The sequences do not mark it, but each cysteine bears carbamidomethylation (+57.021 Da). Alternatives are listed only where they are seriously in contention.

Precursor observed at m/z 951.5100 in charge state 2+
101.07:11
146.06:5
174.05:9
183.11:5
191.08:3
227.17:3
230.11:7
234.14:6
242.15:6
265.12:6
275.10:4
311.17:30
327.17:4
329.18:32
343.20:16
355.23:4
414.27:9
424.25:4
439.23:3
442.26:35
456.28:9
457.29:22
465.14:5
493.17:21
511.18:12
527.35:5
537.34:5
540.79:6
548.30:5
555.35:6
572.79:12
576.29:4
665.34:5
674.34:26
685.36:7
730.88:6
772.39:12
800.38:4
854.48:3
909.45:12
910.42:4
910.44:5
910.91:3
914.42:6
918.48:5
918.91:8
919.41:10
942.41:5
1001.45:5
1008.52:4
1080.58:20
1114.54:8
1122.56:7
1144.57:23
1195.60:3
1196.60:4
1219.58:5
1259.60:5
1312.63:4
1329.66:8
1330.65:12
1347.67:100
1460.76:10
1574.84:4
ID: VTQLLPQNVHSHNSISK, probability 99%
Molecular formula: C82H136N26O26 | Theoretical neutral mass: 1901.0119 Da | Error: -3.4 ppm | Matched intensity: 63% | Backbone bonds with an ion: 10 of 16 | Protein match: Transcription termination factor 2 (TTF2, Q9UNY4) | Position in protein: 258-274 | Organism: Homo sapiens
Interpreted peaks: 234.14 -> y2 | 548.30 -> y5 | 685.36 -> y6 | 772.39 -> y7 | 909.45 -> y8 | 1008.52 -> y9 | 1122.56 -> y10 | 1347.67 -> y12 | 674.34 -> y12^2+ | 1460.76 -> y13 | 730.88 -> y13^2+ | 329.18 -> b3 | 442.26 -> b4 | 555.35 -> b5 | 1329.66 -> y12-H2O | 1330.65 -> y12-NH3 | 665.34 -> y12-H2O^2+ | 183.11 -> b2-H2O | 311.17 -> b3-H2O | 424.25 -> b4-H2O | 537.34 -> b5-H2O | 414.27 -> a4 | 527.35 -> a5 | 227.17 -> LL internal | 230.11 -> TQ internal | 242.15 -> QL internal | 343.20 -> TQL internal | 355.23 -> QLL internal | 439.23 -> PQNV internal | 456.28 -> TQLL internal | 576.29 -> PQNVH internal | 101.07 -> Imm-Q

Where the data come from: Species of origin: Homo sapiens. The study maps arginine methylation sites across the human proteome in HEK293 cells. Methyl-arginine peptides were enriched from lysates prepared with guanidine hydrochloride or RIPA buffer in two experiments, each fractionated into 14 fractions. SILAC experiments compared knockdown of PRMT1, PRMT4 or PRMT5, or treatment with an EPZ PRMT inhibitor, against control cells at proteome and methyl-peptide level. Sample conditions: strain: HEK293; material: cells; extract: total proteome; method: SILAC labelling; fraction: 01. The peptides come from proteins digested with trypsin. Spectra were acquired by HCD fragmentation.